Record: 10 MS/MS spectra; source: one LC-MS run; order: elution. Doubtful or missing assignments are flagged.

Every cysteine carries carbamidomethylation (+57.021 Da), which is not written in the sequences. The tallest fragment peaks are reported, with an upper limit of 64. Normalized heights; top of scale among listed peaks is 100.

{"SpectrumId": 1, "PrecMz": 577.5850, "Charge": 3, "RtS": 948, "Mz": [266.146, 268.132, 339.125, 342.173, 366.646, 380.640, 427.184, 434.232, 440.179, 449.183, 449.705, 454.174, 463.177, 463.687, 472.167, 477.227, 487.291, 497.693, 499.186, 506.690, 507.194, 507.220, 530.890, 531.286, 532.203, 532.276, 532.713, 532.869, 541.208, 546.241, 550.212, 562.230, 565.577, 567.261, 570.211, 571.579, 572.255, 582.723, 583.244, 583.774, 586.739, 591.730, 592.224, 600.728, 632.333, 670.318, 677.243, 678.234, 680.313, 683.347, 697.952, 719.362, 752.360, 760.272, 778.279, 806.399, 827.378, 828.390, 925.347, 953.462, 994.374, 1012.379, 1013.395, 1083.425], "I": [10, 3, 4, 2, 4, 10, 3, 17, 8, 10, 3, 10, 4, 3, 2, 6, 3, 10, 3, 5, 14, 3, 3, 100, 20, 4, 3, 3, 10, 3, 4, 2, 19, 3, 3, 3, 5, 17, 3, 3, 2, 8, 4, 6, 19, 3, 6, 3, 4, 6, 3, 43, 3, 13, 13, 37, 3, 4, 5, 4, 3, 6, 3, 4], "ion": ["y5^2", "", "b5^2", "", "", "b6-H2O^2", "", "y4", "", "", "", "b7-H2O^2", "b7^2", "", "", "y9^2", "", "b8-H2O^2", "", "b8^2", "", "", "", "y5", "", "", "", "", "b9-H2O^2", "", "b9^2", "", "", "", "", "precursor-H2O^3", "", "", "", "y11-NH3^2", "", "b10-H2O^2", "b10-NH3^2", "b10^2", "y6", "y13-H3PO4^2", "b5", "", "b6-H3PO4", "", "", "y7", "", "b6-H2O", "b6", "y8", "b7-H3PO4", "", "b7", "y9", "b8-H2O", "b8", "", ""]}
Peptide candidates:
#1 RHS[+79.9663]SETFSSTPSATR (0.60)
#2 RHSS[+79.9663]ETFSSTPSATR (0.35)
Measured neutral mass: 1729.733 Da

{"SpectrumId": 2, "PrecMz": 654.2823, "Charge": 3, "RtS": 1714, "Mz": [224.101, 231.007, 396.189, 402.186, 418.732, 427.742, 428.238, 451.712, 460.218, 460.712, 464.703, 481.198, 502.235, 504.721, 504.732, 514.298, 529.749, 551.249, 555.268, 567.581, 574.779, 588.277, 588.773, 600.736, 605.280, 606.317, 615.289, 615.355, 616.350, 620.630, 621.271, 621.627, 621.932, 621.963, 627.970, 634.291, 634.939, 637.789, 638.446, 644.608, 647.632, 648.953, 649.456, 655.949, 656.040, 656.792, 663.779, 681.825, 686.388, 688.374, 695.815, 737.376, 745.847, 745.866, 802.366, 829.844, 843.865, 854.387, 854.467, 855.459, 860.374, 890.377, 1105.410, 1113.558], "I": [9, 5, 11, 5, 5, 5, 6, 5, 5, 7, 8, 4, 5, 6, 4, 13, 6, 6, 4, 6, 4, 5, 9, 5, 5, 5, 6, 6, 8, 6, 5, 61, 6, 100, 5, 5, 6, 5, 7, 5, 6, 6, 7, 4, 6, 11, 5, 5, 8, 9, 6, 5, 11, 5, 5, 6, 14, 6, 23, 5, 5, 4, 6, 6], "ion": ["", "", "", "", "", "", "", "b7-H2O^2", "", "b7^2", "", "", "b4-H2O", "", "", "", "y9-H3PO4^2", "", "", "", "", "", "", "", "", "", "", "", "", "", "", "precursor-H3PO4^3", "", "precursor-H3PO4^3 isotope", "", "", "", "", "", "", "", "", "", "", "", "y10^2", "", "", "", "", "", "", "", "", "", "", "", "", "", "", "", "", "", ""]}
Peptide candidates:
#1 RFSEERDPELS[+79.9663]TVCR (0.25)
#2 RFS[+79.9663]EERDPELSTVCR (0.20)
#3 RFSEERDPELST[+79.9663]VCR (0.10)
Measured neutral mass: 1959.825 Da

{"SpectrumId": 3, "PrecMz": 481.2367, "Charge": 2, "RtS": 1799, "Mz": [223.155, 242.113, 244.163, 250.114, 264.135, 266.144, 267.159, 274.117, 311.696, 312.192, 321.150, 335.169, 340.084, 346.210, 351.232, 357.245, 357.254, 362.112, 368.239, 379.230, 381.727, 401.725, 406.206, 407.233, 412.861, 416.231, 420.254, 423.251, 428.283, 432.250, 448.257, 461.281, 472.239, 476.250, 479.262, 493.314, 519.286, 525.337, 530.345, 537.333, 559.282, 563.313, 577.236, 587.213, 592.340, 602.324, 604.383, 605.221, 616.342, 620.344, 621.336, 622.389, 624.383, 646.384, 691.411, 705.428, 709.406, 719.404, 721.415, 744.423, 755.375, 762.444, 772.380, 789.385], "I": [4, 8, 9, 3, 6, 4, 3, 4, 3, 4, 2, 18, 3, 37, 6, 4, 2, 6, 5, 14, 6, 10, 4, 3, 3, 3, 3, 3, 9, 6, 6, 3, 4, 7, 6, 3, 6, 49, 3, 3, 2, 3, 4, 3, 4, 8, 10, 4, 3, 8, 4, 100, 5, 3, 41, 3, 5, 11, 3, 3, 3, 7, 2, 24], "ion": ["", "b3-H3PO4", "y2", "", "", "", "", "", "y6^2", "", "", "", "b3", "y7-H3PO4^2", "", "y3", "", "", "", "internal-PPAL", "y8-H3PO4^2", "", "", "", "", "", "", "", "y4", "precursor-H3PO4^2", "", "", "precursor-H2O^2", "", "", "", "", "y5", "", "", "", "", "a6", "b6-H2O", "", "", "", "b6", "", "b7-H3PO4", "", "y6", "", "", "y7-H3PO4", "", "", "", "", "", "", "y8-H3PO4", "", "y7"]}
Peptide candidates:
#1 TAS[+79.9663]PPALPK (0.99)
Modifications: phosphorylation on S3; Theoretical neutral mass: 960.4681 Da; Share of listed intensity explained: 63%; Backbone bonds with an ion: 6 of 8; Measured neutral mass: 960.459 Da

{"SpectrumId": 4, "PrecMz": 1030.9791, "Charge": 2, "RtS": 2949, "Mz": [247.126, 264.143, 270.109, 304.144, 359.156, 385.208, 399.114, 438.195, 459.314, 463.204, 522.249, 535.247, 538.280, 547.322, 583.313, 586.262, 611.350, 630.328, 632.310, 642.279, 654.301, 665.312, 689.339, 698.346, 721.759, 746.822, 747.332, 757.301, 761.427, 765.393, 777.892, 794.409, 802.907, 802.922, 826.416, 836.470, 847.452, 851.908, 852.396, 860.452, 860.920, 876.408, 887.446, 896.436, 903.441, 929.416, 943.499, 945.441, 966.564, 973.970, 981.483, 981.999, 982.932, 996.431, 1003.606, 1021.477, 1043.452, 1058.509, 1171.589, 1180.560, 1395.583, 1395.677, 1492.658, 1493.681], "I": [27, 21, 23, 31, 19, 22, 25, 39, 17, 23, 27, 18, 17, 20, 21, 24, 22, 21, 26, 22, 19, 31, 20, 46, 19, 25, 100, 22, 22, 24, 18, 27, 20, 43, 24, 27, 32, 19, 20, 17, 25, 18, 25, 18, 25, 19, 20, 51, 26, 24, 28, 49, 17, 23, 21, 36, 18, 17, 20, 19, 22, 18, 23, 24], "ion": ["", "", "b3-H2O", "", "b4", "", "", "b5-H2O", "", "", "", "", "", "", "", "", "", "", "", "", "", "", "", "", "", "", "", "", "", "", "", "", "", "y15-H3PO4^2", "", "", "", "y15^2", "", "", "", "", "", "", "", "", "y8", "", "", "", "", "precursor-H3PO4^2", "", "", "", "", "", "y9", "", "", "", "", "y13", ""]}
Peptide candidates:
#1 AESAPLPVS[+79.9663]ADDTPEVLNR (0.60)
Measured neutral mass: 2059.944 Da

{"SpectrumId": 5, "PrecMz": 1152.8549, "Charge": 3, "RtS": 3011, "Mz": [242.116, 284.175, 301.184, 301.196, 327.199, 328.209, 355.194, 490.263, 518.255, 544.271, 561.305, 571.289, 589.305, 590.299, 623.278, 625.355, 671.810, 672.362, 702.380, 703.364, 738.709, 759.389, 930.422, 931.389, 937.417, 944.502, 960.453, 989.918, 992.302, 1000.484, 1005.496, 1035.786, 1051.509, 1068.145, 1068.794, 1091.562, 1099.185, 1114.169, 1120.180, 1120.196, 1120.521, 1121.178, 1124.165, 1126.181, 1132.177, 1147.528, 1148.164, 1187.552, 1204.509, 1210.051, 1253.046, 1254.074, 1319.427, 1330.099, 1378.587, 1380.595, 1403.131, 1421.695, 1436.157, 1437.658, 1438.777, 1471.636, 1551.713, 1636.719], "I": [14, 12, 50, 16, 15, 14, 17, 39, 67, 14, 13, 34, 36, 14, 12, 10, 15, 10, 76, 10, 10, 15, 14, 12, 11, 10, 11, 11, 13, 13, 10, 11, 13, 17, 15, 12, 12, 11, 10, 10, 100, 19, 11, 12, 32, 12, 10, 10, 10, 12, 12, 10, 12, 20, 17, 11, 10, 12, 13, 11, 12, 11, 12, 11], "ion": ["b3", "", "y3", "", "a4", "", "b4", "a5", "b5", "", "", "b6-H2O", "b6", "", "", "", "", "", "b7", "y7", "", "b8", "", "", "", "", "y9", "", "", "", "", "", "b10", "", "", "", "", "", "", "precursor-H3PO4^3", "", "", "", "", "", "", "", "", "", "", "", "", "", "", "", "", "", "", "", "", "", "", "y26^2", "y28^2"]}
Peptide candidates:
#1 SPGLYAIGYEECIERPLS[+79.9663]PHM[+15.9949]EQSSLDPGK (0.85)
Modifications: phosphorylation on S18 and oxidation on M21; Theoretical neutral mass: 3455.5415 Da; Share of listed intensity explained: 38%; Backbone bonds with an ion: 11 of 29; Measured neutral mass: 3455.543 Da

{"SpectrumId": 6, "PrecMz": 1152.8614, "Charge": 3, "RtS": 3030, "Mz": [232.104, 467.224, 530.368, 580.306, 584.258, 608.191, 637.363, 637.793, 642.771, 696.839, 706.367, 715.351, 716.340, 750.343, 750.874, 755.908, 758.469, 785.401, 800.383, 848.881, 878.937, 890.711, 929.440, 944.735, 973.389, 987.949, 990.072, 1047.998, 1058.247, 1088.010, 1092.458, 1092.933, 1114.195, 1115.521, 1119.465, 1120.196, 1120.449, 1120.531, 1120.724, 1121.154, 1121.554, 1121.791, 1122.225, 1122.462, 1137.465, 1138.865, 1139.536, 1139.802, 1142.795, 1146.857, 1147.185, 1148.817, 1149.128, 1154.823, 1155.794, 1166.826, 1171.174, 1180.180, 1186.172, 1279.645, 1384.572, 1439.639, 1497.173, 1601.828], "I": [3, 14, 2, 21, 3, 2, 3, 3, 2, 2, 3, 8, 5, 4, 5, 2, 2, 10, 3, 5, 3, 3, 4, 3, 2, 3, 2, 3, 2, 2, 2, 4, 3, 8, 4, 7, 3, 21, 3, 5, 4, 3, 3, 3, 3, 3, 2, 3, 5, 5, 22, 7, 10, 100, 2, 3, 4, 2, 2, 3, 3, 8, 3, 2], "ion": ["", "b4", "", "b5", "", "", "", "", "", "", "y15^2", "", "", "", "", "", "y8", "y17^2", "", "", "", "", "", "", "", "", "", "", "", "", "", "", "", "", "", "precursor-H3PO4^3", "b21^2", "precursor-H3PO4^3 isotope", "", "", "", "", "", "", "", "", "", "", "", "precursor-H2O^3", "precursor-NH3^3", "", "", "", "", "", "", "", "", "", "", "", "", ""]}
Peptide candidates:
#1 HTEVLPAEEENDS[+79.9663]LGADGTHGAGAMESAAGVLIK (0.60)
Measured neutral mass: 3455.562 Da

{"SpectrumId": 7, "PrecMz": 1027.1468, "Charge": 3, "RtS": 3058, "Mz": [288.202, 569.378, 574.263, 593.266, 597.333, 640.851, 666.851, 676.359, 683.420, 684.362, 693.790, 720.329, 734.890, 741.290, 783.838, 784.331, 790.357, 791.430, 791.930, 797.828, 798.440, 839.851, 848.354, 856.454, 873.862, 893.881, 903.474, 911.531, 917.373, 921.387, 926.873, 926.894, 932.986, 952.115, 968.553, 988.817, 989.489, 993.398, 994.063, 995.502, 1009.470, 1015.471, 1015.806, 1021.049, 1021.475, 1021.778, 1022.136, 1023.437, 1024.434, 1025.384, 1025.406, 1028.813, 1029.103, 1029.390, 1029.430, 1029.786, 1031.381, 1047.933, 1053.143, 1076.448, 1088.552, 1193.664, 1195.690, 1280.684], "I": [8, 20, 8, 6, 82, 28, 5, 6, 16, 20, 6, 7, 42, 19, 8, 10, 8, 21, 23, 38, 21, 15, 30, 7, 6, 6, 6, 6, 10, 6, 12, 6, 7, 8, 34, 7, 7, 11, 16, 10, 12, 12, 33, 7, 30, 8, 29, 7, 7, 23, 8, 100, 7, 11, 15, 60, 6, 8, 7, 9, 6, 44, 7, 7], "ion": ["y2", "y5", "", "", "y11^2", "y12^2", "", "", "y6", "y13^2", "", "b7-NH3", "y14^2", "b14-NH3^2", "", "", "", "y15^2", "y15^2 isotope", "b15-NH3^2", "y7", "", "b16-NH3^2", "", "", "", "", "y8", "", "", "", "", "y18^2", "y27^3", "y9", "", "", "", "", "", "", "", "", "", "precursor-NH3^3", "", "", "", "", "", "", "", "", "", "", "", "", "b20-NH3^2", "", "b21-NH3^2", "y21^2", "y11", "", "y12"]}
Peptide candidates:
#1 QPPGTQQS[+79.9663]HSSPGEITSSPQGLDNPALLR (0.60)
#2 QPPGT[+79.9663]QQSHSSPGEITSSPQGLDNPALLR (0.15)
#3 QPPGTQQSHSS[+79.9663]PGEITSSPQGLDNPALLR (0.10)
#4 QPPGTQQSHS[+79.9663]SPGEITSSPQGLDNPALLR (0.05)
Measured neutral mass: 3078.419 Da

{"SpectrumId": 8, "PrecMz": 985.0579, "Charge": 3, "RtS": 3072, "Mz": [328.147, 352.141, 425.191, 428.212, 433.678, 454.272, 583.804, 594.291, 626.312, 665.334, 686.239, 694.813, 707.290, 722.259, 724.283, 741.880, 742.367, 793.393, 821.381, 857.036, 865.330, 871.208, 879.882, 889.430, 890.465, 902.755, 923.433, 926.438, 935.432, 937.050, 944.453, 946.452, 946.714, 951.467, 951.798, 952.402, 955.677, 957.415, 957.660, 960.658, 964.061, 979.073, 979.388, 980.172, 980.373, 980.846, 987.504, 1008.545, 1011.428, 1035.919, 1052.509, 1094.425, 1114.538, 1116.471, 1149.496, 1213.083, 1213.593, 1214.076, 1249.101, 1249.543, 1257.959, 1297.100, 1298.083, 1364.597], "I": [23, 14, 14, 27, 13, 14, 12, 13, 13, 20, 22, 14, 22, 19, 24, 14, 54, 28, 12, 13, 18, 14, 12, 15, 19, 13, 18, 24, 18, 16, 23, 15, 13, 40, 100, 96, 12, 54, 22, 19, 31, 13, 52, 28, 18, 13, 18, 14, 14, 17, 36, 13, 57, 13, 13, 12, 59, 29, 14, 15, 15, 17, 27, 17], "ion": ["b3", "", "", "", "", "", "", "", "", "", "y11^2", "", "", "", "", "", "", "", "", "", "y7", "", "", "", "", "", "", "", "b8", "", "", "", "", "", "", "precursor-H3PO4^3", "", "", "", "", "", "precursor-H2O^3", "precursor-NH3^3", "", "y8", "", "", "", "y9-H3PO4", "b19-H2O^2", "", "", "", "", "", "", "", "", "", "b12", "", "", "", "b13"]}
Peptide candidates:
#1 [+42.0106]-ADVLDLHEAGGEDFAM[+15.9949]DEDGDES[+79.9663]IHK (0.90)
Modifications: acetylation on the N-terminus, oxidation on M16 and phosphorylation on S23; Theoretical neutral mass: 2952.1645 Da; Share of listed intensity explained: 21%; Backbone bonds with an ion: 7 of 25; Measured neutral mass: 2952.152 Da

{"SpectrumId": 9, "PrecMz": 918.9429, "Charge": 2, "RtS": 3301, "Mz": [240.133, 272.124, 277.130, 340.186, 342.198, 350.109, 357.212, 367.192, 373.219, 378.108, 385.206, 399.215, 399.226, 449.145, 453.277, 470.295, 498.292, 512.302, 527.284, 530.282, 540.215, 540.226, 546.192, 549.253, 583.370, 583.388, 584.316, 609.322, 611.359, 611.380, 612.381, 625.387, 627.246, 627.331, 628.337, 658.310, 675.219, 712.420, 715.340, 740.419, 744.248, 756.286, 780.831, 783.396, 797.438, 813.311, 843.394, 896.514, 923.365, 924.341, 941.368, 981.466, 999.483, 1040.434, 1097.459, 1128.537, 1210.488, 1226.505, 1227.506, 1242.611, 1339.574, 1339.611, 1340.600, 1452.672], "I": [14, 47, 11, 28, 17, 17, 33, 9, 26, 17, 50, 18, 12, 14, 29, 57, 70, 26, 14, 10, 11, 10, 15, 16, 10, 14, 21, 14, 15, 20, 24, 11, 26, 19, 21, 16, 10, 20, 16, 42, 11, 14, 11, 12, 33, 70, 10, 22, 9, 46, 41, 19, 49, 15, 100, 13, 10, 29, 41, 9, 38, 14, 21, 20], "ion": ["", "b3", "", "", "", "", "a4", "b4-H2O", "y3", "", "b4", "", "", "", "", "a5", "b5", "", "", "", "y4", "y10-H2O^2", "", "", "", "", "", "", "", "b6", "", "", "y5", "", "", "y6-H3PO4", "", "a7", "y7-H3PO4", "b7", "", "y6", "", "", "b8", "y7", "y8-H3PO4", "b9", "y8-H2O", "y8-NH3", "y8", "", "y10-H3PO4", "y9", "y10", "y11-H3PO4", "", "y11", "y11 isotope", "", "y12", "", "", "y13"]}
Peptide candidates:
#1 GVDLLLEGVQGESS[+79.9663]PTR (0.95)
Modifications: phosphorylation on S14; Theoretical neutral mass: 1835.8666 Da; Share of listed intensity explained: 66%; Backbone bonds with an ion: 12 of 16; Measured neutral mass: 1835.871 Da

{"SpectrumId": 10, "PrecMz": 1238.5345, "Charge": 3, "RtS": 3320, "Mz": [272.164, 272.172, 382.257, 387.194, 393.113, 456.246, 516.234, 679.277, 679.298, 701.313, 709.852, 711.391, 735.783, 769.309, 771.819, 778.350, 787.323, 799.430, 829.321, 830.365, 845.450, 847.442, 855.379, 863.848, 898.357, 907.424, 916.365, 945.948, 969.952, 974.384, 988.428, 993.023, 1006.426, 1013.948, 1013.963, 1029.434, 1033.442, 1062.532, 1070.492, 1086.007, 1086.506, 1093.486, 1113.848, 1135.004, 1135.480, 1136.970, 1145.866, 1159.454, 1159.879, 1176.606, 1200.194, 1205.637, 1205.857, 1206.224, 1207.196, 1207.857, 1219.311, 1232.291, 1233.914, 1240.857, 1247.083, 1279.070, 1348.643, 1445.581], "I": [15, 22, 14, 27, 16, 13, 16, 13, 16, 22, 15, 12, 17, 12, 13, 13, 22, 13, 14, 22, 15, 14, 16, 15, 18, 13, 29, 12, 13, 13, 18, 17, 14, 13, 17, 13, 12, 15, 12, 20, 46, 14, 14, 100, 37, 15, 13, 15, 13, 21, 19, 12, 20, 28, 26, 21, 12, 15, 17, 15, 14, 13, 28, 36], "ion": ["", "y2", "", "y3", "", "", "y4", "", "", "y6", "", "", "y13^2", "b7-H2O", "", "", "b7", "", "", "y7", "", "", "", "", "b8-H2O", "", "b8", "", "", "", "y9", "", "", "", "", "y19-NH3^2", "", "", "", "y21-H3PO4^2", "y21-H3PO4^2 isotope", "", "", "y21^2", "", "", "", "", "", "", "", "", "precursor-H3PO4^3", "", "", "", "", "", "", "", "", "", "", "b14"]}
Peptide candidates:
#1 ECVDSPVEGGQSEAPPSLVSFAVS[+79.9663]SEGTEQGEDPR (0.40)
#2 ECVDSPVEGGQSEAPPSLVSFAVSS[+79.9663]EGTEQGEDPR (0.30)
#3 ECVDSPVEGGQSEAPPSLVS[+79.9663]FAVSSEGTEQGEDPR (0.15)
Measured neutral mass: 3712.582 Da

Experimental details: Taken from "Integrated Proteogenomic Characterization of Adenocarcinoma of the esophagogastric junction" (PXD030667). The analysed material came from Homo sapiens. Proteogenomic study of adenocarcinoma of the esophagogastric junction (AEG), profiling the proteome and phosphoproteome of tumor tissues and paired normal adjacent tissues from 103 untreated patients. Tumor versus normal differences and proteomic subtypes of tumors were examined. Enzymatic digestion was performed using trypsin. These spectra were measured on autoflex.